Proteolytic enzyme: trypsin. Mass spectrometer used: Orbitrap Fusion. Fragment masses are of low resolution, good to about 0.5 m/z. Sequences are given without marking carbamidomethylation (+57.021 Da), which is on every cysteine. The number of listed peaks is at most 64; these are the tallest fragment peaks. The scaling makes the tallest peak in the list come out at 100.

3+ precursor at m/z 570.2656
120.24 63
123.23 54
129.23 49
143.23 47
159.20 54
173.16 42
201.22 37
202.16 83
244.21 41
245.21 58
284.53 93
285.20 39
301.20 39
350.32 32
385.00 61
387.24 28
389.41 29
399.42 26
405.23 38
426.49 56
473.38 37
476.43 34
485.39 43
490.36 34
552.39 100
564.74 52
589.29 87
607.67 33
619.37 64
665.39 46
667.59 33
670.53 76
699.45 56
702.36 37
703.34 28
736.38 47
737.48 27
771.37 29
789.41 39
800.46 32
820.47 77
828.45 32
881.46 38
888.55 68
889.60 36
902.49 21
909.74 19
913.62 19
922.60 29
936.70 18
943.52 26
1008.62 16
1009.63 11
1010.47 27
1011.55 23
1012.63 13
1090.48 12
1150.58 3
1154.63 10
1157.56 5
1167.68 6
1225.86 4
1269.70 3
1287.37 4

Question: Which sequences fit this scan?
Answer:
1) SFRVEFDEFFEEK (99%)

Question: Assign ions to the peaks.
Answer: 405.23 is y3, 552.39 is y4, 699.45 is y5, 350.32 is y5(2+), 828.45 is y6, 943.52 is y7, 1090.48 is y8, 490.36 is b4, 619.37 is b5, 881.46 is b7, 1010.47 is b8, 1157.56 is b9, 129.23 is y1-18, 387.24 is y3-18, 564.74 is p-18(3+), 120.24 is imm. F

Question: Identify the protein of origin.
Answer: Beta-amylase 2, chloroplastic (BAM2, O65258), residues 243 to 255 (other genes whose proteins hold it: 1).

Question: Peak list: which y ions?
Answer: y3, y4, y5, y6, y7 and y8.

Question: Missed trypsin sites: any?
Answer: Cleavage was missed after R3, for a total of 1.

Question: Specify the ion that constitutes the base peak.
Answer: The peak at m/z 552.39 belongs to y4, i.e. the last 4 residues (FEEK), charge 1+.